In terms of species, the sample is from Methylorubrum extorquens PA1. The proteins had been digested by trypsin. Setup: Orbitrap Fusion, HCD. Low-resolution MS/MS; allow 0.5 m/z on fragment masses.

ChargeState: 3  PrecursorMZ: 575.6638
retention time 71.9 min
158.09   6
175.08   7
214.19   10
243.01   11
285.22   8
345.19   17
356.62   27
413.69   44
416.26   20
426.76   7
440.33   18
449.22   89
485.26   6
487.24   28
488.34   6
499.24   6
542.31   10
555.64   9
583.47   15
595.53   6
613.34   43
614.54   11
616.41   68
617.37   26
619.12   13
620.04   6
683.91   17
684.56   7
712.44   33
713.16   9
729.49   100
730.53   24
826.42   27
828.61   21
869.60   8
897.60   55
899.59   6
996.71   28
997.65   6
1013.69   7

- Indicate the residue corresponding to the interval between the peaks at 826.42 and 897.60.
  The match is alanine (A): gap 71.18, residue mass 71.04.

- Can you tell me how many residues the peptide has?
  Length: 17 residues.

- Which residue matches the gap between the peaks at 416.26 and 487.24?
  The spacing of 70.98 matches alanine (A), whose residue mass is 71.04.

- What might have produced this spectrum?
  RNITGAVNAVIEAAGLR, probability 0.99

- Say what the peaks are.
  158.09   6 [y1-NH3]
175.08   7 [y1]
214.19   10 [unassigned]
243.01   11 [unassigned]
285.22   8 [unassigned]
345.19   17 [y3]
356.62   27 [unassigned]
413.69   44 [b8^2+]
416.26   20 [y4]
426.76   7 [unassigned]
440.33   18 [b9-H2O^2+]
449.22   89 [b9^2+]
485.26   6 [b4]
487.24   28 [y5]
488.34   6 [y5 iso1]
499.24   6 [unassigned]
542.31   10 [b5]
555.64   9 [b11^2+]
583.47   15 [y12-H2O^2+]
595.53   6 [unassigned]
613.34   43 [b6]
614.54   11 [b6 iso1]
616.41   68 [y6]
617.37   26 [y6 iso1]
619.12   13 [unassigned]
620.04   6 [unassigned]
683.91   17 [unassigned]
684.56   7 [unassigned]
712.44   33 [b7]
713.16   9 [unassigned]
729.49   100 [y7]
730.53   24 [y7 iso1]
826.42   27 [b8]
828.61   21 [y8]
869.60   8 [unassigned]
897.60   55 [b9]
899.59   6 [y9]
996.71   28 [b10]
997.65   6 [b10 iso1]
1013.69   7 [y10]

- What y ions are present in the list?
  y1, y3, y4, y5, y6, y7, y8, y9 and y10.

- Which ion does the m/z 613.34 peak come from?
  The peak at m/z 613.34 is b6: the first 6 residues (RNITGA), charge 1+.